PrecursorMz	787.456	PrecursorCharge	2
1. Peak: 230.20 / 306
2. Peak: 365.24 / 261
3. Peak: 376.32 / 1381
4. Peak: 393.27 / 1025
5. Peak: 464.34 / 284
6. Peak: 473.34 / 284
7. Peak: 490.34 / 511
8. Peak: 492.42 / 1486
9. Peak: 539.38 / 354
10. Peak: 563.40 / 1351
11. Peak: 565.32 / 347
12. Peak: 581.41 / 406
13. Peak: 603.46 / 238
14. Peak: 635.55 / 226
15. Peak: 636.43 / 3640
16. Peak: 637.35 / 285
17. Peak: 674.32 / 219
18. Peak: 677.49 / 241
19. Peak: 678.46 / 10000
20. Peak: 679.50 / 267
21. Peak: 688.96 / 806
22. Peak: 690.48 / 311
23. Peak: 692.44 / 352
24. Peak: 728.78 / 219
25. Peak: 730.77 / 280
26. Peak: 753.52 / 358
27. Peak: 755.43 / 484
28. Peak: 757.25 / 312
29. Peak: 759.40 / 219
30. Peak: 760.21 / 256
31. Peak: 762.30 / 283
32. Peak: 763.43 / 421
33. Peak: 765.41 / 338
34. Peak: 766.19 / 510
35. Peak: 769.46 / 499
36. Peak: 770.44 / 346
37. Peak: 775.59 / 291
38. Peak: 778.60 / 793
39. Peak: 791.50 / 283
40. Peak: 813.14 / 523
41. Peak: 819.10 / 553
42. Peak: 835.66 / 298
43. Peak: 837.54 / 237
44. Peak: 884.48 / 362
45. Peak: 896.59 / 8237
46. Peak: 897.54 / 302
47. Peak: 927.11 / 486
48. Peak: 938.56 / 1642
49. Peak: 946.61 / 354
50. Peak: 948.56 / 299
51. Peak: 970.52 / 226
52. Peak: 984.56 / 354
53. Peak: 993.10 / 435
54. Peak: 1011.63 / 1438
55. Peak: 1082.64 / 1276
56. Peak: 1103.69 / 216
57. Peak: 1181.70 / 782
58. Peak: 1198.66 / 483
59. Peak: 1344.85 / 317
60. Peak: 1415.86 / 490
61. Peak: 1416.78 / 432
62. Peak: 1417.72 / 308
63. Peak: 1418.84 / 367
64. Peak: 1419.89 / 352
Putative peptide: [TMT6plex]-YVAN[Deamidated]LFPYK[TMT6plex]
Probability: 0.65
Not ruled out: [TMT6plex]-YVAN[Deamidated]IFPYK[TMT6plex] 0.30
The I/L forms fit the peaks equally well.
Neutral mass: 1572.897 Da
Peaks accounted for for the first candidate:
1. Peak: 230.20 / 306 unassigned
2. Peak: 365.24 / 261 a(1)
3. Peak: 376.32 / 1381 y(1)
4. Peak: 393.27 / 1025 b(1)
5. Peak: 464.34 / 284 a(2)
6. Peak: 473.34 / 284 unassigned
7. Peak: 490.34 / 511 unassigned
8. Peak: 492.42 / 1486 b(2)
9. Peak: 539.38 / 354 y(2)
10. Peak: 563.40 / 1351 b(3)
11. Peak: 565.32 / 347 unassigned
12. Peak: 581.41 / 406 unassigned
13. Peak: 603.46 / 238 unassigned
14. Peak: 635.55 / 226 unassigned
15. Peak: 636.43 / 3640 y(3)
16. Peak: 637.35 / 285 y(3) M+1
17. Peak: 674.32 / 219 unassigned
18. Peak: 677.49 / 241 unassigned
19. Peak: 678.46 / 10000 b(4)
20. Peak: 679.50 / 267 b(4) M+1
21. Peak: 688.96 / 806 unassigned
22. Peak: 690.48 / 311 unassigned
23. Peak: 692.44 / 352 unassigned
24. Peak: 728.78 / 219 unassigned
25. Peak: 730.77 / 280 unassigned
26. Peak: 753.52 / 358 unassigned
27. Peak: 755.43 / 484 unassigned
28. Peak: 757.25 / 312 unassigned
29. Peak: 759.40 / 219 unassigned
30. Peak: 760.21 / 256 unassigned
31. Peak: 762.30 / 283 unassigned
32. Peak: 763.43 / 421 unassigned
33. Peak: 765.41 / 338 unassigned
34. Peak: 766.19 / 510 unassigned
35. Peak: 769.46 / 499 unassigned
36. Peak: 770.44 / 346 unassigned
37. Peak: 775.59 / 291 unassigned
38. Peak: 778.60 / 793 precursor-18^2
39. Peak: 791.50 / 283 b(5)
40. Peak: 813.14 / 523 unassigned
41. Peak: 819.10 / 553 unassigned
42. Peak: 835.66 / 298 unassigned
43. Peak: 837.54 / 237 unassigned
44. Peak: 884.48 / 362 unassigned
45. Peak: 896.59 / 8237 y(5)
46. Peak: 897.54 / 302 y(5) M+1
47. Peak: 927.11 / 486 unassigned
48. Peak: 938.56 / 1642 b(6)
49. Peak: 946.61 / 354 unassigned
50. Peak: 948.56 / 299 unassigned
51. Peak: 970.52 / 226 unassigned
52. Peak: 984.56 / 354 unassigned
53. Peak: 993.10 / 435 unassigned
54. Peak: 1011.63 / 1438 y(6)
55. Peak: 1082.64 / 1276 y(7)
56. Peak: 1103.69 / 216 unassigned
57. Peak: 1181.70 / 782 unassigned
58. Peak: 1198.66 / 483 b(8)
59. Peak: 1344.85 / 317 unassigned
60. Peak: 1415.86 / 490 unassigned
61. Peak: 1416.78 / 432 unassigned
62. Peak: 1417.72 / 308 unassigned
63. Peak: 1418.84 / 367 unassigned
64. Peak: 1419.89 / 352 unassigned

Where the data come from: Taxonomy: Homo sapiens. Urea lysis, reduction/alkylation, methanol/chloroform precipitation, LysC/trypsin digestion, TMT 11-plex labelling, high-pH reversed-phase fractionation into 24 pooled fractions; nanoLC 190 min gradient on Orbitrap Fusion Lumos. Sample conditions: run type: fraction series; strain: Jurkat; material: cells; health: T-cell acute lymphoblastic leukemia cell line; time: 4 hours; tmt channels: vehicle (DMSO) x3, ALV1 1 µM, ALV2 1 µM; fraction: 16. The protease here was trypsin. These are CID spectra acquired on Orbitrap Fusion Lumos. Fragment tolerance: 0.5 m/z.